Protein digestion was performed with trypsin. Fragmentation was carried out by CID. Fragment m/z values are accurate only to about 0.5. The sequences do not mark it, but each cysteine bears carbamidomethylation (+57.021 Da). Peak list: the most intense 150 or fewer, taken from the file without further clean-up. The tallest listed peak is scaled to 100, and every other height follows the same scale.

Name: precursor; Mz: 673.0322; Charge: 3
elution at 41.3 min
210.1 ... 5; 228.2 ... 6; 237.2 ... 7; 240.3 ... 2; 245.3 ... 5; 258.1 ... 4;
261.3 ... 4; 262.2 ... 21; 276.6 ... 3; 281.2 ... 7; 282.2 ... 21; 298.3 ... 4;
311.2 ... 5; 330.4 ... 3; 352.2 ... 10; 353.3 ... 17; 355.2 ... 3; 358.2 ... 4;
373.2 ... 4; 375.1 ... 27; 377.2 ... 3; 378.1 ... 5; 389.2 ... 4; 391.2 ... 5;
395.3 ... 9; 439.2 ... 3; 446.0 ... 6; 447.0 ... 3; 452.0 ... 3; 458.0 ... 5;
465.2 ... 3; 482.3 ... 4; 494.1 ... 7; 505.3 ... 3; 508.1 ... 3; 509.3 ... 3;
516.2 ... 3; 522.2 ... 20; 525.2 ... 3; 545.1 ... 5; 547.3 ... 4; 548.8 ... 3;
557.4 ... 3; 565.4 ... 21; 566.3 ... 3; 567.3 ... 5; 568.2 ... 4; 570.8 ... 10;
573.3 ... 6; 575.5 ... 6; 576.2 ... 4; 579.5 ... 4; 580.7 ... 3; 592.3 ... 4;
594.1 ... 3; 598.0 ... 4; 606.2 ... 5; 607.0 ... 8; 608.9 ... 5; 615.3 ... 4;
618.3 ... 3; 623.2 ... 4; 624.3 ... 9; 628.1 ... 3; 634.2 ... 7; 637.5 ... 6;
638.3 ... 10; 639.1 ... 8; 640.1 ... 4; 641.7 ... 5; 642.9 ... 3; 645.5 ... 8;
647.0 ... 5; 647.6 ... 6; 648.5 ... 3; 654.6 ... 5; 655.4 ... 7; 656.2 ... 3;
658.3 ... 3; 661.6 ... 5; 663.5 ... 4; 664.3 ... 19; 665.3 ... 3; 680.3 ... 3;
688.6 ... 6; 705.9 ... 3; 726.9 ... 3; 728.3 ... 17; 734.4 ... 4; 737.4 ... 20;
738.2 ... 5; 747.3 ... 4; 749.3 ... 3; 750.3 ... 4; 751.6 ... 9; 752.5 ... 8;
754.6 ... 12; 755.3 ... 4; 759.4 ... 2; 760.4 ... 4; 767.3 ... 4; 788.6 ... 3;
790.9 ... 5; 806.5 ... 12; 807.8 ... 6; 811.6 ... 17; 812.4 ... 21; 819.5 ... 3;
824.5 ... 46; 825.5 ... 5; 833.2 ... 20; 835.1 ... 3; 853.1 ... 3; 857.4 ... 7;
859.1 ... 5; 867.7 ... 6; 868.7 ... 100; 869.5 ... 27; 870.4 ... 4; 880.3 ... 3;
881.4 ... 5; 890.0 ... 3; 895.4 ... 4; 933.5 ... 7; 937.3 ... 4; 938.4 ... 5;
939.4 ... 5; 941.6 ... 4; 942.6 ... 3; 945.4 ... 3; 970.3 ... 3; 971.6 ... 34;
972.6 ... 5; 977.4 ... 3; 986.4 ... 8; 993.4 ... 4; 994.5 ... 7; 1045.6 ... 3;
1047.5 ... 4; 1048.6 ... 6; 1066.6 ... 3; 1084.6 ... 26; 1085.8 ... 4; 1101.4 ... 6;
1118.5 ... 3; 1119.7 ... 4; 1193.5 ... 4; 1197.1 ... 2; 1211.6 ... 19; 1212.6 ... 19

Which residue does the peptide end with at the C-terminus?
Lysine, written K.

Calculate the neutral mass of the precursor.
2016.075 Da, from (m/z − 1.00728) × 3.

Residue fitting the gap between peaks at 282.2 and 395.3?
The separation is 113.1, consistent with leucine or isoleucine (L/I) at residue mass 113.1.

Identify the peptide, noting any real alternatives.
1) FK[Label:13C(6)]LNYK[Label:13C(6)]PQEEYPDLSK[Label:13C(6)] [very strong]

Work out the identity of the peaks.
y(2) 240.3 | b(2) 282.2 | y(3) 353.3 | b(3) 395.3 | y(5) 565.4 | y(5) M+1 566.3 | y(15)+++ 624.3 | y(6) 728.3 | b(6) 806.5 | b(13)++ 833.2 | y(7) 857.4 | y(14)++ 868.7 | y(8) 986.4 | y(10) 1211.6

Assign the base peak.
The ion at m/z 868.7 is y(14)++, corresponding to the last 14 residues (LNYKPQEEYPDLSK), charge 2+.

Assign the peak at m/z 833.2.
The signal at m/z 833.2 corresponds to b(13)++, namely the first 13 residues (FKLNYKPQEEYPD), charge 2+.